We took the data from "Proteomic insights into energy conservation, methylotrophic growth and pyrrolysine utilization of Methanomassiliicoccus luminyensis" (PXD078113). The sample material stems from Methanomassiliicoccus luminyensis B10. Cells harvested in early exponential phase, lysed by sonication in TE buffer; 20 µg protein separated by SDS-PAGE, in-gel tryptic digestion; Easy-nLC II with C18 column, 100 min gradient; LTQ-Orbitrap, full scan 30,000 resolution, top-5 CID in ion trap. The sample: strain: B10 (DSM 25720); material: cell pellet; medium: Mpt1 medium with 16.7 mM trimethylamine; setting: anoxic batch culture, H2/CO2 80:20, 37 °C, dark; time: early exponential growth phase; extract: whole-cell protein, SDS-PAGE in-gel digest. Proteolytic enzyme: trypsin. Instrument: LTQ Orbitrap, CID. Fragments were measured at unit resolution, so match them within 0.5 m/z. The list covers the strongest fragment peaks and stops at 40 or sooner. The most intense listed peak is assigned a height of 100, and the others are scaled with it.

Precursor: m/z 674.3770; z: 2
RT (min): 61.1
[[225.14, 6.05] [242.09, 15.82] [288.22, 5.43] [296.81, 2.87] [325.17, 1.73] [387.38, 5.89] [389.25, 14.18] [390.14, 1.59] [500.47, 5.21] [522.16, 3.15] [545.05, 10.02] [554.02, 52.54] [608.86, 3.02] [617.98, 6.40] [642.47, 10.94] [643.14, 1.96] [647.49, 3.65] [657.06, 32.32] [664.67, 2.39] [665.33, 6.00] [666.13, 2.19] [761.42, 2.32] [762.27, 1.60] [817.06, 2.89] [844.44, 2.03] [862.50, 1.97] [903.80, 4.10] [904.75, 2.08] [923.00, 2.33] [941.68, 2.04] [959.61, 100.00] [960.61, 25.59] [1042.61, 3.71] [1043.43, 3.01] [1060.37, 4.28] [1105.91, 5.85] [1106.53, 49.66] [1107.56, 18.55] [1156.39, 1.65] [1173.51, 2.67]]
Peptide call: LQM(ox)PTNFLVIR (very strong)
Modifications: oxidation on M3 | Chemical formula: C61H102N16O16S | Calculated monoisotopic mass: 1346.7380 Da | Mass error: +1.0 ppm | Backbone bonds with an ion: 10 of 10 | Measured neutral mass: 1346.739 Da | Order not shown by the fragments: none
Marked peaks: 225.14 -> b2-17 | 242.09 -> b2 | 288.22 -> y2 | 387.38 -> y3 | 389.25 -> b3 | 390.14 -> b3 isotope | 500.47 -> y4 | 545.05 -> y9-18^2+ | 554.02 -> y9^2+ | 617.98 -> y10^2+ | 647.49 -> y5 | 665.33 -> p-18^2+ | 761.42 -> y6 | 844.44 -> y7-18 | 862.50 -> y7 | 941.68 -> y8-18 | 959.61 -> y8 | 960.61 -> y8 isotope | 1042.61 -> b9-18 | 1106.53 -> y9 | 1107.56 -> y9 isotope | 1173.51 -> b10